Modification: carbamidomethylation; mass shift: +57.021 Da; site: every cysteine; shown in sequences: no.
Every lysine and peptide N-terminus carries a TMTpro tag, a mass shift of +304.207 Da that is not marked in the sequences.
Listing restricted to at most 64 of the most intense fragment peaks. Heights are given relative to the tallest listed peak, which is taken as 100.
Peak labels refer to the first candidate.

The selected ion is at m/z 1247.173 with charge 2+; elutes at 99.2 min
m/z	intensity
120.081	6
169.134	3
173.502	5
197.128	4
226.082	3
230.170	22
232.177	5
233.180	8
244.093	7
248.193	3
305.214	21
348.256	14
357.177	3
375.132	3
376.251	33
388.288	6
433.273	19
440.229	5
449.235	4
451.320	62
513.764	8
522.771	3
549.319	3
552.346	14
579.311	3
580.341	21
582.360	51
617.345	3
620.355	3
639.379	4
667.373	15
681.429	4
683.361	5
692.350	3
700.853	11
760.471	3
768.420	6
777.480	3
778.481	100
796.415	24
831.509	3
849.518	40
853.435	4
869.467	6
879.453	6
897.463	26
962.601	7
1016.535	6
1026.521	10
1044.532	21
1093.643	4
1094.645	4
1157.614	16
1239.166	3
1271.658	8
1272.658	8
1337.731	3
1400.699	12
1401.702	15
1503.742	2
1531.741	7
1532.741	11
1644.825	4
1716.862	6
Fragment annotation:
451.320 y1 +K
582.360 y2 +M
681.429 y3 +V
778.481 y4 +P
849.518 y5 +A
962.601 y6 +I
1093.643 y7 +M
376.251 b1 +A
433.273 b2 +G
580.341 b3 +F
667.373 b4 +S
796.415 b5 +E
897.463 b6 +T
1044.532 b7 +F
1157.614 b8 +L
1271.658 b9 +N
1400.699 b10 +E
1531.741 b11 +M
1644.825 b12 +I
760.471 y4-H2O
879.453 b6-H2O
1026.521 b7-H2O
348.256 a1
552.346 a3
639.379 a4
768.420 a5
869.467 a6
1016.535 a7
1503.742 a11
169.134 internal PV-CO
197.128 internal PV
226.082 internal NE-H2O
244.093 internal NE
357.177 internal LNE
375.132 internal NEM
120.081 Imm-F
305.214 intact tag
1094.645 y7 isotope
1272.658 b9 isotope
1401.702 b10 isotope
1532.741 b11 isotope
Top hit: AGFSETFLNEMIAPVMK
Chance of being right: 0.99
PTMs: only the fixed ones | Monoisotopic mass: 2492.3304 Da | Share of listed intensity explained: 84% | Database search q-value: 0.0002 | Protein match: Prenylcysteine oxidase 1 (Pcyox1, Q99ML5) | Location: 206-222 | Taxon: Rattus norvegicus | Neutral mass: 2492.331 Da | Residues whose order the peaks leave open: none

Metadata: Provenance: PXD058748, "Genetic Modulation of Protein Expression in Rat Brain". The sample was sourced from Rattus norvegicus. The peptides come from proteins digested with trypsin. MS2 spectra: HCD, acquired on Orbitrap Fusion.